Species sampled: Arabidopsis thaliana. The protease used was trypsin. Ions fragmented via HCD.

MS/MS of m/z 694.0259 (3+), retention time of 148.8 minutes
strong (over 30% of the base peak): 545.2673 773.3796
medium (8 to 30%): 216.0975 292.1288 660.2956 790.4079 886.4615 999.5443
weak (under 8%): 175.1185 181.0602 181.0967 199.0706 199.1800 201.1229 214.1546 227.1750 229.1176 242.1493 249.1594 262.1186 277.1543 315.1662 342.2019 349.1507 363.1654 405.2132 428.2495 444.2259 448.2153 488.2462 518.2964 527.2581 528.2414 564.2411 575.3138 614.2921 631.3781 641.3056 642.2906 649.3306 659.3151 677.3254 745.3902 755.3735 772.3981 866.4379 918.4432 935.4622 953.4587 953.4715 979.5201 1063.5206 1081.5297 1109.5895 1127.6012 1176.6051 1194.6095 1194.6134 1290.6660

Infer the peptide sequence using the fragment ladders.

The precursor at m/z 694.0259, charge 3+, has a neutral mass of 2079.056 Da.

y ladder (C-terminus first), start = water + proton (19.018):
y1 175.1185: +156.1007 = R
y3 448.2153: +273.0968 = perhaps C(+57.02) + L/I, or S + W (order unknown)
y4 545.2673: +97.0520 = P
y5 660.2956: +115.0283 = D
y6 773.3796: +113.0840 = L/I
y7 886.4615: +113.0819 = L/I
y8 999.5443: +113.0828 = L/I
y9 1127.6012: +128.0569 = Q
y10 1290.6660: +163.0648 = Y
MH+ - last y ion: 789.40 = unidentified residues

Beginning at a proton (1.007), read the b ions from the N-terminus:
b2 216.0975: +215.0902 = perhaps N + T, or Q + S (order unknown)
b3 363.1654: +147.0679 = F
b5 564.2411: +201.0757 = perhaps N + S (order unknown)
b6 677.3254: +113.0843 = L/I
b7 790.4079: +113.0825 = L/I
b8 953.4715: +163.0636 = Y
b9 1081.5297: +128.0582 = Q
b10 1194.6134: +113.0837 = L/I

The steps fix (215.0902 Da)F(201.0757 Da)LLYQLLLDP(273.0968 Da)R, where a mass stands for residues that they leave open. L is written for L/I.

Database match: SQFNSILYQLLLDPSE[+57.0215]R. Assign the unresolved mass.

SQ accounts for the 215.0902 gap (calc. 215.091).
NS accounts for the 201.0757 gap (calc. 201.075).
SE[+57.0215] accounts for the 273.0968 gap (calc. 273.096).
Total: 2079.064 Da calculated, 2079.056 Da from the precursor.

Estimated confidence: 0.85
Fragment ions: 545.2673: y4, 773.3796: y6, 660.2956: y5, 886.4615: y7, 216.0975: b2, 999.5443: y8, 790.4079: b7, 292.1288: int(YQ), 1081.5297: b9, 405.2132: int(LYQ), 528.2414: y4-NH3, 677.3254: b6, 659.3151: b6-H2O, 199.1800: int(IL-CO), 772.3981: b7-H2O, 175.1185: y1, 227.1750: int(IL), 1127.6012: y9, 953.4715: b8, 564.2411: b5, 181.0967: y2++, 448.2153: y3, 755.3735: y6-H2O, 1063.5206: b9-H2O, 527.2581: y4-H2O, 1290.6660: y10, 363.1654: b3, 518.2964: int(ILYQ), 277.1543: int(LY), 349.1507: int(FNS), 935.4622: b8-H2O, 249.1594: int(LY-CO), 199.0706: b2-NH3, 214.1546: int(QL-CO), 1194.6134: b10, 262.1186: int(FN), 1109.5895: y9-H2O, 342.2019: int(LLD), 242.1493: int(QL), 315.1662: int(NSI), 201.1229: int(SI), 428.2495: int(NSIL), 649.3306: a6, 1176.6051: b10-H2O, 229.1176: int(LD)